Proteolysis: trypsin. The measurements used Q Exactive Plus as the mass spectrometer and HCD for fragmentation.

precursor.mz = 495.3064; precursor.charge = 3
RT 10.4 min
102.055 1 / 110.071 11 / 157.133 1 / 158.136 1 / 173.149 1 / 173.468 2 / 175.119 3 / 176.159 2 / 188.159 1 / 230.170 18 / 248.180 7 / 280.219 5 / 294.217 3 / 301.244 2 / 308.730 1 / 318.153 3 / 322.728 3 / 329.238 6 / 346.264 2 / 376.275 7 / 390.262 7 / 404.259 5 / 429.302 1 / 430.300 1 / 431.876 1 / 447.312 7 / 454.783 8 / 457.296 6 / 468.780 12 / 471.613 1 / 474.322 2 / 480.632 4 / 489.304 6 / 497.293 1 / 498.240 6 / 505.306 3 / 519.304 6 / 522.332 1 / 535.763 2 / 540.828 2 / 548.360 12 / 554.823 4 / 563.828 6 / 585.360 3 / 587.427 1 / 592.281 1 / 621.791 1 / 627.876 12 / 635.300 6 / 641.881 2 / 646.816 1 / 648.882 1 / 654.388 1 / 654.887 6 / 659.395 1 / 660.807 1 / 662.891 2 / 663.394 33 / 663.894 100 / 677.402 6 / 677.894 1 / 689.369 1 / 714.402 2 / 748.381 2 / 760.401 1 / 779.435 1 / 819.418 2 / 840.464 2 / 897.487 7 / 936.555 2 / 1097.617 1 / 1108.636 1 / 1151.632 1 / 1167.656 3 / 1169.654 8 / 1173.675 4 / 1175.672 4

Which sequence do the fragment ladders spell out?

For precursor m/z 495.3064 and charge 3+: neutral mass 1482.897 Da.

y ions: C-terminus first, starting mass water plus a proton (19.018):
y1 376.275: +357.257 = K(+229.16)
y2 447.312: +71.037 = A
y3 548.360: +101.048 = T
y4 677.402: +129.042 = E
y5 840.464: +163.062 = Y
y6 897.487: +57.023 = G
How far from the last y ion to MH+? 586.42 = K(+229.16) with the terminal +229.16

Take a proton (1.007) as the start and read the b series from the N-terminus:
b1 587.427: +586.420 = K(+229.16) with the terminal +229.16
b? 936.555: +349.128 = a gap that could be W + Y
b? 1108.636: +172.081 = a gap that could be A + T
The whole peptide (MH+ - H2O) lies 357.26 above the last b ion, matching K(+229.16)

For the matched peptide, [+229.1629]-K[+229.1629]GYETAK[+229.1629], the calculated mass is 1482.901 Da.

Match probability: 0.99
Ions assigned: imm(E) (102.06), intact tag (230.17), b1^2 (294.22), b2^2 (322.73), y1 (376.28), b3^2 (404.26), y2-H2O (429.30), y2 (447.31), b4^2 (468.78), p-H2O^3 (489.30), b5^2 (519.30), y3 (548.36), b6^2 (554.82), b1 (587.43), y4-H2O (659.40), y4 (677.40), y5 (840.46), y6 (897.49), b4 (936.56), b6 (1108.64)